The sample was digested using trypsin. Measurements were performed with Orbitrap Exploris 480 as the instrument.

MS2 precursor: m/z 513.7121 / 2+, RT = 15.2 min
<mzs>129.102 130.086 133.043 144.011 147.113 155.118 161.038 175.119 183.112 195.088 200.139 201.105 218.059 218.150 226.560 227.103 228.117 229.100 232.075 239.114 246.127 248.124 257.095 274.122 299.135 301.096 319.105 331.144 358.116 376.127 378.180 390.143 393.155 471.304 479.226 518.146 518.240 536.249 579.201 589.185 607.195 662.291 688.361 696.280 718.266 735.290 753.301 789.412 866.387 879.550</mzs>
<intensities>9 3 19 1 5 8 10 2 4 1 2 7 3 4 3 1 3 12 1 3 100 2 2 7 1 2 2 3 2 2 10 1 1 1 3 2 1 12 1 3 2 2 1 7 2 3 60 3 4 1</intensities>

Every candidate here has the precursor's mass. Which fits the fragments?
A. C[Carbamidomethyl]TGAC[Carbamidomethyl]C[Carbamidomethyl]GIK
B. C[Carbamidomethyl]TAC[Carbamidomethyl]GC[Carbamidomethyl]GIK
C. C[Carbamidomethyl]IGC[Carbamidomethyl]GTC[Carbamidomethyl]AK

Select C (C[Carbamidomethyl]IGC[Carbamidomethyl]GTC[Carbamidomethyl]AK). Count of matched b and y ions: 4 for A, 2 for B and 10 for C.

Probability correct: 0.99
Peak assignments:
m/z 147.113: y1
m/z 218.150: y2
m/z 378.180: y3
m/z 479.226: y4
m/z 536.249: y5
m/z 696.280: y6
m/z 753.301: y7
m/z 866.387: y8
m/z 274.122: b2
m/z 331.144: b3
m/z 129.102: y1-H2O
m/z 130.086: y1-NH3
m/z 200.139: y2-H2O
m/z 518.240: y5-H2O
m/z 735.290: y7-H2O
m/z 133.043: a1
m/z 246.127: a2
m/z 218.059: int(GC[Carbamidomethyl])
m/z 232.075: int(C[Carbamidomethyl]A)
m/z 301.096: int(C[Carbamidomethyl]GT-H2O)
m/z 319.105: int(C[Carbamidomethyl]GT)
m/z 376.127: int(GC[Carbamidomethyl]GT)
m/z 390.143: int(GTC[Carbamidomethyl]A)